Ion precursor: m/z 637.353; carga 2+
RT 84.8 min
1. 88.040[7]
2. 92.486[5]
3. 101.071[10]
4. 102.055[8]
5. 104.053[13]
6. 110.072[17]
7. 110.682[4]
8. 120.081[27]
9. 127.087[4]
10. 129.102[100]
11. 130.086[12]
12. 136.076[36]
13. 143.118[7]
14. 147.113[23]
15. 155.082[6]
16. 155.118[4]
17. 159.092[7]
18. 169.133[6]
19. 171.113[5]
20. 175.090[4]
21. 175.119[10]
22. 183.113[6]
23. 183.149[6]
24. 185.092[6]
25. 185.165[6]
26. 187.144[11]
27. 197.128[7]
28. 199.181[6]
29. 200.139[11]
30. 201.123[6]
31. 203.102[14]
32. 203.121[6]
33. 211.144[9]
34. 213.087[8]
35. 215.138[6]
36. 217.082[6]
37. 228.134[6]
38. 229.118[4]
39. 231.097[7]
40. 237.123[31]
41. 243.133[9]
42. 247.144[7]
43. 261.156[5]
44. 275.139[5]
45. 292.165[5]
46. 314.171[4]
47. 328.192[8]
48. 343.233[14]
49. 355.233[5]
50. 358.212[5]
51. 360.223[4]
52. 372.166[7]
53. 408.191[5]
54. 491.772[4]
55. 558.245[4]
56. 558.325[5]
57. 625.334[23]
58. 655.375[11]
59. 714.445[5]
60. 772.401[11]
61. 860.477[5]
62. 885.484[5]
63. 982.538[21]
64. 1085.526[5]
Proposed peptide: YKPLFPYFAK
Confidence: confident, 99%
PTMs: none
Chemical formula: C67H92N12O13
Explained intensity: 45%
Annotated peaks: 120.081: imm(F); 129.102: y1-H2O; 130.086: y1-NH3; 136.076: imm(Y); 147.113: y1; 200.139: y2-H2O; 201.123: y2-NH3; 275.139: b2-NH3; 292.165: b2; 358.212: int. PLF; 408.191: int. FPY; 491.772: y8 2+; 625.334: y5; 772.401: y6; 885.484: y7; 982.538: y8

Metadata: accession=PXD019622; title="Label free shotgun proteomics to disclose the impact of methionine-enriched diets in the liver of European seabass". Taxonomy: Dicentrarchus labrax. Conditions of this sample: material: liver; time: 85 days of feeding. The digestion used trypsin. Note that the instrument was Q Exactive.